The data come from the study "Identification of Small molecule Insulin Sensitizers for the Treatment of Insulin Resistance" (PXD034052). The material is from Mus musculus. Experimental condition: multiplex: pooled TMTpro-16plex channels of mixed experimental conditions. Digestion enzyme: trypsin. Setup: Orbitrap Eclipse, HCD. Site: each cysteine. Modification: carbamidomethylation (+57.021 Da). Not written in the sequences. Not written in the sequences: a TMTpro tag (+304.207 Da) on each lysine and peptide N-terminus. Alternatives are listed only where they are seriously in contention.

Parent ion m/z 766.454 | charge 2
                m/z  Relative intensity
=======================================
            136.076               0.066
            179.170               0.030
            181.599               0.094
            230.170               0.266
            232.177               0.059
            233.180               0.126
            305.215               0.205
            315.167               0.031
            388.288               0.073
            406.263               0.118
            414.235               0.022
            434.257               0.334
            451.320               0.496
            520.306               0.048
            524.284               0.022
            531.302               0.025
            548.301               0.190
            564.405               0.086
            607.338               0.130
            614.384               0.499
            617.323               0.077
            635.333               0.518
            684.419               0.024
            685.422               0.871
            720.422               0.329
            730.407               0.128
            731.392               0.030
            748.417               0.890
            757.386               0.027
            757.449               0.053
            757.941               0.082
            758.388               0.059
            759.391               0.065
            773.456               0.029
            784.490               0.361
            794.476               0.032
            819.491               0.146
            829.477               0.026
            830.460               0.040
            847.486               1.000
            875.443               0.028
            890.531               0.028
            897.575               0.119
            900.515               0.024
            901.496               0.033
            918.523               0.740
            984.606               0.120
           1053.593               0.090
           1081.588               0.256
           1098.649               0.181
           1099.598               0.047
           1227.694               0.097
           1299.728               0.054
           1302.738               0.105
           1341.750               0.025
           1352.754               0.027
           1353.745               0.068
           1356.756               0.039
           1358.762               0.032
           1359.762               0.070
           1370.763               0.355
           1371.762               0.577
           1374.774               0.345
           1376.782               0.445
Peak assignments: {"y1": 451.320, "y2": 614.384, "y3": 685.422, "y4": 784.490, "y5": 897.575, "y6": 984.606, "y7": 1098.649, "b1": 434.257, "b2": 548.301, "b3": 635.333, "b4": 748.417, "b5": 847.486, "b6": 918.523, "b7": 1081.588, "b3-H2O": 617.323, "b4-H2O": 730.407, "b4-NH3": 731.392, "b5-H2O": 829.477, "b5-NH3": 830.460, "b6-H2O": 900.515, "b6-NH3": 901.496, "a1": 406.263, "a2": 520.306, "a3": 607.338, "a4": 720.422, "a5": 819.491, "a6": 890.531, "a7": 1053.593, "p-H2O 2+": 757.449, "p-NH3 2+": 757.941, "internal NSL": 315.167, "internal NSLV": 414.235, "imm Y": 136.076, "whole tag": 305.215}
Suggested sequence: ENSLVAYK
Posterior probability: 99%
Calculated monoisotopic mass: 1530.8903 Da
Intensity explained: 71%
Cleavages seen: 7 of 7
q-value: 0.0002
Protein match: 14-3-3 protein epsilon (Ywhae, P62259)
Position in protein: 146-153
Taxon: Mus musculus
Measured neutral mass: 1530.893 Da
Order not fixed by the main ion series: none